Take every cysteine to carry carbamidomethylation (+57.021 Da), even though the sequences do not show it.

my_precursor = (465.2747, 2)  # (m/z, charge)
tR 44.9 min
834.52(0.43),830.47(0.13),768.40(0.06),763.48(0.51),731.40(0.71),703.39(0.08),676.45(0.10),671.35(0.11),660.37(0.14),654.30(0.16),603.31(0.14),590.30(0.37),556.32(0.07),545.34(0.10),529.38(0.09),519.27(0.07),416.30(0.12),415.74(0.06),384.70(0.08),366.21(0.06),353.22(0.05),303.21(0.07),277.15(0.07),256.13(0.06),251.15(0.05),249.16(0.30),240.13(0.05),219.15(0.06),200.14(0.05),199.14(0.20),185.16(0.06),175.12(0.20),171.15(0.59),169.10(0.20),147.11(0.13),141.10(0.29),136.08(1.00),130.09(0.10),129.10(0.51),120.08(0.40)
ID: VVADEIRK
Estimated probability: 0.99
Alternatives: n/a
Chemical formula: C40H72N12O13 | Calculated mass: 928.5342 Da | Matched intensity: 36% | Backbone bonds with an ion: 7 of 7 | Observed mass: 928.535 Da | Specificity: one end was not made by the enzyme | Order not fixed by the main ion series: none
Ions assigned: y1 at 147.11, y2 at 303.21, y3 at 416.30, y4 at 545.34, y5 at 660.37, y6 at 731.40, y6++ at 366.21, y7 at 830.47, y7++ at 415.74, b2 at 199.14, y1-H2O at 129.10, y1-NH3 at 130.09, a2 at 171.15

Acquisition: The sample was prepared from Fervidobacterium pennivorans DSM 9078. Recorded for this sample: strain: DSM 9078; genome: CP003260. The peptides come from proteins digested with trypsin. Note that the instrument was Orbitrap Exploris 480.